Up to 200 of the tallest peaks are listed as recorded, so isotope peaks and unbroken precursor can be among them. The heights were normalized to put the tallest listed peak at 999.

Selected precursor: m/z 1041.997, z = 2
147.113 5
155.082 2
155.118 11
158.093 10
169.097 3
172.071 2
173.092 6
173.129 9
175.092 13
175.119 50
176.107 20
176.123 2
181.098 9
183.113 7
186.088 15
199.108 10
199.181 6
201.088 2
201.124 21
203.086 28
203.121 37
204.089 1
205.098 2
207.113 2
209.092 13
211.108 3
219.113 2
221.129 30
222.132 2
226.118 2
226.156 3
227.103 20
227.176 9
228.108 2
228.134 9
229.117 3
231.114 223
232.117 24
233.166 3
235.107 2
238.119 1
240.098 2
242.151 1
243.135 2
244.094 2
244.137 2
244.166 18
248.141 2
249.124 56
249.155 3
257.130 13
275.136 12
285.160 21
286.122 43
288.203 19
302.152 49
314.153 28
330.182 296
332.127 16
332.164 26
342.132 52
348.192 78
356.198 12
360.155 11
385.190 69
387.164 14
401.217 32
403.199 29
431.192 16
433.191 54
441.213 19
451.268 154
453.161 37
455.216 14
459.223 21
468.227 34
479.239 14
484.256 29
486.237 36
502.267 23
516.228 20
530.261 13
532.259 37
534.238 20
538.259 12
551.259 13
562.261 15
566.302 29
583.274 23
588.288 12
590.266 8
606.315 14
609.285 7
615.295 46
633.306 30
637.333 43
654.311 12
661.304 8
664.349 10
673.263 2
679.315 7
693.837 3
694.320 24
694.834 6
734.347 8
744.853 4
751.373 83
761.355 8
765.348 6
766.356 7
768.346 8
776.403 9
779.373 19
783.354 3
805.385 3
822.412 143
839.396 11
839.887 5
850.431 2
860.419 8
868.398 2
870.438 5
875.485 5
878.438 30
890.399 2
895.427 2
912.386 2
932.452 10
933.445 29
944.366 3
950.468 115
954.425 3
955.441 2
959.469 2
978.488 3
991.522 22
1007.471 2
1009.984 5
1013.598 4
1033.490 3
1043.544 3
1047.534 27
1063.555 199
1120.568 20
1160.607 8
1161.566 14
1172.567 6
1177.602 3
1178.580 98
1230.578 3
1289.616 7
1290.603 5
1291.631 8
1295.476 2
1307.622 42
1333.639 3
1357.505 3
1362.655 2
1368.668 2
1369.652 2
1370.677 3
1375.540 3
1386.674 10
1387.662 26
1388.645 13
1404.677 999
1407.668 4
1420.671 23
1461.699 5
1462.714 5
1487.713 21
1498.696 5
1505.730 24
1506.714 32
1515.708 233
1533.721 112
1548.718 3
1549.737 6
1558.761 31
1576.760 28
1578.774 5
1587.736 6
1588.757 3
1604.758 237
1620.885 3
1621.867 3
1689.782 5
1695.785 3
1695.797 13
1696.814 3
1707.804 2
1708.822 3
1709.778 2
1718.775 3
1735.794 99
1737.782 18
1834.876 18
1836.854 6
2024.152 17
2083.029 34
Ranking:
1. FTVMAT(fo)PEDLQANADYIR, 0.90
PTMs: formylation on T6
Elemental formula: C91H139N23O31S
Theoretical neutral mass: 2081.9728 Da
Bonds covered: 15 of 17
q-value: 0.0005
Species: Sordaria macrospora
Neutral mass: 2081.979 Da
Peak assignments:
- 158.093: y1-NH3
- 173.092: int(AT(fo)-CO)
- 173.129: int(TV-CO)
- 175.092: int(MA-CO)
- 175.119: y1
- 176.123: y1 isotope
- 183.113: int(TV-H2O)
- 186.088: int(AN)
- 199.108: int(T(fo)P-CO)
- 201.088: int(AT(fo))
- 201.124: int(TV)
- 203.086: int(MA)
- 204.089: int(MA) isotope
- 209.092: int(T(fo)P-H2O)
- 221.129: a2
- 222.132: a2 isotope
- 227.103: int(T(fo)P)
- 228.108: int(T(fo)P) isotope
- 229.117: int(DL)
- 231.114: b2-H2O
- 232.117: b2-H2O isotope
- 242.151: int(LQ)
- 249.124: b2
- 288.203: y2
- 302.152: int(VMA)
- 314.153: int(TVM-H2O)
- 330.182: b3-H2O
- 332.127: int(MAT(fo))
- 332.164: int(TVM)
- 342.132: int(PED)
- 348.192: b3
- 403.199: int(TVMA)
- 451.268: y3
- 455.216: int(PEDL)
- 479.239: b4
- 532.259: b5-H2O
- 583.274: int(PEDLQ)
- 637.333: y5
- 654.311: y11^2+
- 661.304: b6-H2O
- 679.315: b6
- 693.837: y12-H2O^2+
- 734.347: y6-NH3
- 751.373: y6
- 805.385: y7-NH3
- 822.412: y7
- 868.398: y15^2+
- 932.452: y8-H2O
- 933.445: y8-NH3
- 950.468: y8
- 1033.490: precursor-NH3^2+
- 1063.555: y9
- 1161.566: y10-NH3
- 1178.580: y10
- 1289.616: y11-H2O
- 1290.603: y11-NH3
- 1307.622: y11
- 1386.674: y12-H2O
- 1387.662: y12-NH3
- 1404.677: y12
- 1515.708: y13-H2O
- 1533.721: y13
- 1587.736: y14-NH3
- 1604.758: y14
- 1718.775: y15-NH3
- 1735.794: y15
- 1834.876: y16

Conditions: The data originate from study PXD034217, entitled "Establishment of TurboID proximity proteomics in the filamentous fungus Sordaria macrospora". The origin of the sample is Sordaria macrospora. Protease for the digest: trypsin. Instrument of acquisition: Q Exactive HF. Charge deconvolution was applied to those fragments whose charge was readable.